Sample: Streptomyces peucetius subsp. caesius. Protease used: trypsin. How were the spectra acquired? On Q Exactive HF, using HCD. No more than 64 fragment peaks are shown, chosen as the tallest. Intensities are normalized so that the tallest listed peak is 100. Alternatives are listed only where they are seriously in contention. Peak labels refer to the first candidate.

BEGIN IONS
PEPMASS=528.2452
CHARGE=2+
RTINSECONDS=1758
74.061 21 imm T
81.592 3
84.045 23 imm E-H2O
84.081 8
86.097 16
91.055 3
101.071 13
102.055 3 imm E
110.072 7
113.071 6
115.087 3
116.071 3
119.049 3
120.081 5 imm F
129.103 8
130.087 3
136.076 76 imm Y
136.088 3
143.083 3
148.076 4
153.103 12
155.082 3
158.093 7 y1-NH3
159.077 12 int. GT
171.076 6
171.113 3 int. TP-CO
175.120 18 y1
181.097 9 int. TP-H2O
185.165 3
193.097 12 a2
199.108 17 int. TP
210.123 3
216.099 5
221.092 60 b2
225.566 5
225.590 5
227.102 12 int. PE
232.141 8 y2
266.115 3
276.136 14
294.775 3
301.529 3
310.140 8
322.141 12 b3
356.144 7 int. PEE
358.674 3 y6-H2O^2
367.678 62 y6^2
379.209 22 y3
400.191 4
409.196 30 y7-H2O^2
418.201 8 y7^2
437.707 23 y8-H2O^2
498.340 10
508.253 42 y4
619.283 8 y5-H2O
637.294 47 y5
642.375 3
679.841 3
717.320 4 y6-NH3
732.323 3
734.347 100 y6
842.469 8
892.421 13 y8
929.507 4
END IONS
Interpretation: YGTPEEFGR
Assignment confidence: 99%
Also possible: none found
Chemical formula: C47H66N12O16
Monoisotopic mass: 1054.4720 Da
Error: +3.7 ppm
Share of listed intensity explained: 77%
Bond coverage: 8 of 8
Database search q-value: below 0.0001
Precursor neutral mass: 1054.476 Da